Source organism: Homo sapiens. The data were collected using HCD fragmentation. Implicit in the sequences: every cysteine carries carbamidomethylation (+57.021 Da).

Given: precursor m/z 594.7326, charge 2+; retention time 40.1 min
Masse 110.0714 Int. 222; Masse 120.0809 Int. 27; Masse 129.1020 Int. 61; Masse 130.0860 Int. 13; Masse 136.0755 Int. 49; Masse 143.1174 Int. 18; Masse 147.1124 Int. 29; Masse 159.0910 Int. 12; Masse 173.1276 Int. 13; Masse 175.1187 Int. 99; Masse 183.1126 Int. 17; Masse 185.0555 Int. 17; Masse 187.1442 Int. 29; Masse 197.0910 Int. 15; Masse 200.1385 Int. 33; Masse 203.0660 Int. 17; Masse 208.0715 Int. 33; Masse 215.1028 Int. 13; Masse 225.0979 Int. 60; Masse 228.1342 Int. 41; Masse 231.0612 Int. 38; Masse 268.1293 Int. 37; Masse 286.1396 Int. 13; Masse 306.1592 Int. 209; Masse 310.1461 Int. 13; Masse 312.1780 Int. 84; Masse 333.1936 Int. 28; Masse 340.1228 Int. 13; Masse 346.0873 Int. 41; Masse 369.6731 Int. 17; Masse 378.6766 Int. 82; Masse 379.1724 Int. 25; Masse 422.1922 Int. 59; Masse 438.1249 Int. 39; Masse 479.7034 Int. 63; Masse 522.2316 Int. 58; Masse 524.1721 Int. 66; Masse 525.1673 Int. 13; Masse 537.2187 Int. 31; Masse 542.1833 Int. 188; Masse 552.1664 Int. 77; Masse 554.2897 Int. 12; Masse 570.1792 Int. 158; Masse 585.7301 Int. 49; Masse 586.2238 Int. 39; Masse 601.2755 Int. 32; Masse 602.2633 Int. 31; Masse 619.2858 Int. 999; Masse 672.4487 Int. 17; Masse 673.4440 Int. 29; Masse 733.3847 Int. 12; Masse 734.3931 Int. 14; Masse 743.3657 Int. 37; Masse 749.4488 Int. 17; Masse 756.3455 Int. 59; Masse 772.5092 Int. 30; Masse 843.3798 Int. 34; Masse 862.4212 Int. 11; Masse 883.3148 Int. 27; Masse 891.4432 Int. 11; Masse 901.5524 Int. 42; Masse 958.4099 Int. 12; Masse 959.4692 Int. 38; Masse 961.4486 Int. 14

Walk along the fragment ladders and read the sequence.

Converting the precursor at m/z 594.7326 (2+) to neutral mass gives 1187.451 Da.

y ladder as read from the C-terminus, with water plus a proton (19.018) as the base:
y1 175.1187: +156.1009 = R
y2 306.1592: +131.0405 = M
y4 522.2316: +216.0724 = a gap (could be D + T, or E + S, in either order)
y5 619.2858: +97.0542 = P
y6 756.3455: +137.0597 = H
y7 843.3798: +87.0343 = S
y8 958.4099: +115.0301 = D
Taking the last y ion from MH+ leaves 230.05 = possibly D + D

b series, N-terminal end first, starting from the mass of a proton (1.007):
b2 231.0612: +230.0539 = possibly D + D
b3 346.0873: +115.0261 = D
b5 570.1792: +224.0919 = a gap (could be H + S, in either order)

Together the steps give [gap 230.0539]DSHP[gap 216.0724]MR, with each open stretch written as its mass.

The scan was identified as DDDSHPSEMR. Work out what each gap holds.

230.0539 Da is DD, whose residues add up to 230.054.
216.0724 Da is SE, whose residues add up to 216.075.
The whole peptide comes to 1187.451 Da, against 1187.451 measured.

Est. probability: 99%
Marked peaks: {"imm. H": 110.0714, "y(1)": 175.1187, "a(2)": 203.0660, "internal SH": 225.0979, "b(2)": 231.0612, "y(2)": 306.1592, "y(5)^2": 310.1461, "internal DSH": 340.1228, "b(3)": 346.0873, "y(6)-18^2": 369.6731, "y(6)^2": 378.6766, "y(7)^2": 422.1922, "y(8)^2": 479.7034, "y(4)": 522.2316, "y(9)^2": 537.2187, "a(5)": 542.1833, "b(5)-18": 552.1664, "b(5)": 570.1792, "parent-18^2": 585.7301, "parent-17^2": 586.2238, "y(5)-18": 601.2755, "y(5)-17": 602.2633, "y(5)": 619.2858, "y(6)": 756.3455, "y(7)": 843.3798, "y(8)": 958.4099}